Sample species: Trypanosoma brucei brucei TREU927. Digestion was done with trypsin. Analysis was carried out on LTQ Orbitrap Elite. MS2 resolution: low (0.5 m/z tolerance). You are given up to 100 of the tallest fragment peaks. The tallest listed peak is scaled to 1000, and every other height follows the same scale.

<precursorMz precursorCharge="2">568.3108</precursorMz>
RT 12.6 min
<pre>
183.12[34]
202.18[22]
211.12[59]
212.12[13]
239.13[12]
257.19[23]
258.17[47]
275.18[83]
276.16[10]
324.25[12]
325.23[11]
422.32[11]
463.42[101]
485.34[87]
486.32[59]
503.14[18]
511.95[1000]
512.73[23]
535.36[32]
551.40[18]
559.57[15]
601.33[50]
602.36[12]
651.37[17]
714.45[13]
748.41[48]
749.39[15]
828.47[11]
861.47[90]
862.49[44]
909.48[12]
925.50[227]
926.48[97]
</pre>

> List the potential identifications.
{"IPPNLPNDQK": 0.99}

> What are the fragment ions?
511.95 (y9++), 925.50 (y8), 463.42 (y8++), 926.48 (y8 13C), 861.47 (b8), 275.18 (y2), 211.12 (b2), 601.33 (y5), 258.17 (y2-NH3), 862.49 (b8 13C), 183.12 (a2), 535.36 (b5), 257.19 (y2-H2O), 602.36 (y5 13C)

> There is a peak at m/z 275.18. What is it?
m/z 275.18 is y2: the last 2 residues (QK), charge 1+.

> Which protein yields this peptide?
Uncharacterized protein (Tb06.26G9.580, Q587C2), residues 67 to 76.